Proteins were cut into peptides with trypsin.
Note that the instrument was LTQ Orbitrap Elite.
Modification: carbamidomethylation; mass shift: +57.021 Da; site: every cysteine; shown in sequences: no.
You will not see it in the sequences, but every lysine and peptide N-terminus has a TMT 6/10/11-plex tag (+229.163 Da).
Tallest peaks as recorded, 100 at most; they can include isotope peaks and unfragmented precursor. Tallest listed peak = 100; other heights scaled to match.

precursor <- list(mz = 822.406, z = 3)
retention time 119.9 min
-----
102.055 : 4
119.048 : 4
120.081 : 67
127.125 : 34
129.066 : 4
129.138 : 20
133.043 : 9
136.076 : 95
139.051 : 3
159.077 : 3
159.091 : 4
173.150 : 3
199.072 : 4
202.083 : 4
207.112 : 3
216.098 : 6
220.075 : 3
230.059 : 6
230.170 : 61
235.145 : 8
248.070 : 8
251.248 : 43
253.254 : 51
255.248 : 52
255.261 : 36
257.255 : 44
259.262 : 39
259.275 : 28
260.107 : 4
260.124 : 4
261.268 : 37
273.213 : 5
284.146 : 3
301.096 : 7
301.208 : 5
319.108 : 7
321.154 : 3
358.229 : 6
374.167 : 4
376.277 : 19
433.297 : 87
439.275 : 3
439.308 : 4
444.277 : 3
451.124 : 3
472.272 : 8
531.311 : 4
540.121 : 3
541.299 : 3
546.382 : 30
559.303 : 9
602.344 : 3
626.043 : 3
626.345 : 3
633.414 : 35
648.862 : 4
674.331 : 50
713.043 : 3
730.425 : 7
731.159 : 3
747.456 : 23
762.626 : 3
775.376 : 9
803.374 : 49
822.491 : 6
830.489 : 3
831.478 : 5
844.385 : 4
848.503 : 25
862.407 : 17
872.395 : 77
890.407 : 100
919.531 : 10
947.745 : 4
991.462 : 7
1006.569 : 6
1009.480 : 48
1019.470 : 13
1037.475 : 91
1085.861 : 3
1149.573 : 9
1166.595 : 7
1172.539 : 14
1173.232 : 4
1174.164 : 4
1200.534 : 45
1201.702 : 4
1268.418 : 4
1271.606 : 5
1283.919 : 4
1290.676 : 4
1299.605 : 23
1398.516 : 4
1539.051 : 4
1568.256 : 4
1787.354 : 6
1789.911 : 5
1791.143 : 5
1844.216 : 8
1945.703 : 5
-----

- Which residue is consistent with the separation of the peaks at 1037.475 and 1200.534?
  The observed gap, 163.059, agrees with the residue mass of tyrosine (Y), 163.063.

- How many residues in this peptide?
  19 residues in total.

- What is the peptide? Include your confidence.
  AGNSDESFYVCSATNSIGK, probability 99%

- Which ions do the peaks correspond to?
  102.055 E immonium
120.081 F immonium
127.125 reporter ion
129.138 reporter ion
133.043 C(cam) immonium
136.076 Y immonium
159.077 int SA
202.083 int NS
216.098 int TN
220.075 int CS-CO
230.059 int CS-H2O
230.170 whole tag
248.070 int CS
260.107 int VC
260.124 int SAT
273.213 a1
301.096 int CSA-H2O
301.208 b1
319.108 int CSA
358.229 b2
374.167 int SATN
376.277 y1
433.297 y2
444.277 a3
472.272 b3
531.311 a4
541.299 b4-H2O
546.382 y3
559.303 b4
633.414 y4
674.331 b5
730.425 y5-NH3
747.456 y5
775.376 a6
803.374 b6
830.489 y6-H2O
831.478 y6-NH3
848.503 y6
862.407 a7
872.395 b7-H2O
890.407 b7
1006.569 y8
1009.480 a8
1019.470 b8-H2O
1037.475 b8
1149.573 y9-NH3
1166.595 y9
1172.539 a9
1200.534 b9
1271.606 a10
1299.605 b10